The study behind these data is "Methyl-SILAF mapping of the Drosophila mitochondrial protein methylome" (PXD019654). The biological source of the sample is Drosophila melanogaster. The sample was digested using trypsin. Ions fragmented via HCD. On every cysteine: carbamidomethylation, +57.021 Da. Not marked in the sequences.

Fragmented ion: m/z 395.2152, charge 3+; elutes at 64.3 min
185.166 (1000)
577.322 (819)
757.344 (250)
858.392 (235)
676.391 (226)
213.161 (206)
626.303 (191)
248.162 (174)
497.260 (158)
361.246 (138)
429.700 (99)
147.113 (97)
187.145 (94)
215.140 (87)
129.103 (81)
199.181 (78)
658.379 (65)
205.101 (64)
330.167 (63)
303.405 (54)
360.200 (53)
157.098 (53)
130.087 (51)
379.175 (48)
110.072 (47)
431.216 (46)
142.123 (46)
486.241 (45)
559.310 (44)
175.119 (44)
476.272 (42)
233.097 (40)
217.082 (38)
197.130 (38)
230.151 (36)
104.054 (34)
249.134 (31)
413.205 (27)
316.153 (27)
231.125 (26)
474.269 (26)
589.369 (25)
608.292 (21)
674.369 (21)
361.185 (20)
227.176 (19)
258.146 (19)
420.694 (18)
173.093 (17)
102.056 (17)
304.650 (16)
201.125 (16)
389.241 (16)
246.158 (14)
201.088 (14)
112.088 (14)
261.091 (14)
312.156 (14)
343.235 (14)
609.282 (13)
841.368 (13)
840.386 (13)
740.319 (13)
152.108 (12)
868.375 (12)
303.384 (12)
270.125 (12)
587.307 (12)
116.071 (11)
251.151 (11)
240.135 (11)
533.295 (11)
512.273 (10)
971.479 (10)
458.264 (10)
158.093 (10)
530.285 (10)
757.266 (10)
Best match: VIITMEHNAR
Estimated probability: 99%
PTMs: none | Precursor error: +4.9 ppm | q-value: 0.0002
Marked peaks: 102.056 [immonium E], 104.054 [immonium M], 110.072 [immonium H], 112.088 [immonium R-17], 158.093 [y1-17], 175.119 [y1], 185.166 [a2], 187.145 [internal IT-28], 197.130 [internal IT-18], 199.181 [internal II-28], 205.101 [internal TM-28], 213.161 [b2], 215.140 [internal IT], 227.176 [internal II], 233.097 [internal TM], 246.158 [y2], 249.134 [y4^2], 261.091 [internal ME], 304.650 [y5-18^2], 360.200 [y3], 379.175 [y6^2], 420.694 [y7-18^2], 429.700 [y7^2], 486.241 [y8^2], 497.260 [y4], 608.292 [y5-18], 609.282 [y5-17], 626.303 [y5], 740.319 [y6-17], 757.344 [y6], 840.386 [y7-18], 841.368 [y7-17], 858.392 [y7], 971.479 [y8]